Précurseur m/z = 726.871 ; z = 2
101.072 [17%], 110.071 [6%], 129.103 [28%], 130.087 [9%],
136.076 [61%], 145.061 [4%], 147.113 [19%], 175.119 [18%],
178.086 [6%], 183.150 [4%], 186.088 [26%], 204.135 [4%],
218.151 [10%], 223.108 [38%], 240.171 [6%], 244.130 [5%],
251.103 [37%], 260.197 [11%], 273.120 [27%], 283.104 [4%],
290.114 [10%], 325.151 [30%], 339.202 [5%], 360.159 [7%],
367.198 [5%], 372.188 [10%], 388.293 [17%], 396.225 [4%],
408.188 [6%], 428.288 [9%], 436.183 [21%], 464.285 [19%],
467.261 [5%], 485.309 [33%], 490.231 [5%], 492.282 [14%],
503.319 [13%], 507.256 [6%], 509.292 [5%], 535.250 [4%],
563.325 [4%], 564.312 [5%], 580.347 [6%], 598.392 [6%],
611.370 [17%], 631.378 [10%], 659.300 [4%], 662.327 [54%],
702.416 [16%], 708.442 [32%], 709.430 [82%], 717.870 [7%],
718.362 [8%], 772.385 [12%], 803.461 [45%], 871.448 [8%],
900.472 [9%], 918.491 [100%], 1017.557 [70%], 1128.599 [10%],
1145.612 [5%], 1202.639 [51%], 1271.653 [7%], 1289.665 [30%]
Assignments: 147.113 is y(1); 260.197 is y(2); 388.293 is y(3); 503.319 is y(4); 631.378 is y(5); 702.416 is y(6); 803.461 is y(7); 918.491 is y(8); 1017.557 is y(9); 1145.612 is y(10); 1202.639 is y(11); 1289.665 is y(12); 251.103 is b(2); 436.183 is b(4); 535.250 is b(5); 129.103 is y(1)-H2O; 130.087 is y(1)-NH3; 485.309 is y(4)-H2O; 900.472 is y(8)-H2O; 1128.599 is y(10)-NH3; 564.312 is y(10)-H2O++; 1271.653 is y(12)-H2O; 290.114 is b(3)-H2O; 223.108 is a(2); 408.188 is a(4); 507.256 is a(5); 717.870 is p-H2O++; 718.362 is p-NH3++; 145.061 is int. SG; 186.088 is int. GQ; 244.130 is int. DK; 273.120 is int. SGQ; 372.188 is int. QDK; 101.072 is Q immonium; 136.076 is Y immonium
Suggested sequence: YSGQVDTAQDKLK
Match probability: 0.99
Mods: none
Molecular formula: C62H101N17O23
Cleavages seen: 12 of 12
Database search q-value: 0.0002
Protein match: Antitoxin (SRIMR7_35075, A0ABY3ZG11)
Protein's organism: Streptomyces rimosus
Neutral mass: 1451.727 Da
Stretches of unproven order: none

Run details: organism=Streptomyces rimosus subsp. rimosus. Sample details: material: cells. The proteins had been digested by trypsin. MS/MS acquired on Q Exactive HF. The software merged each recognised isotope cluster into one peak at charge 1.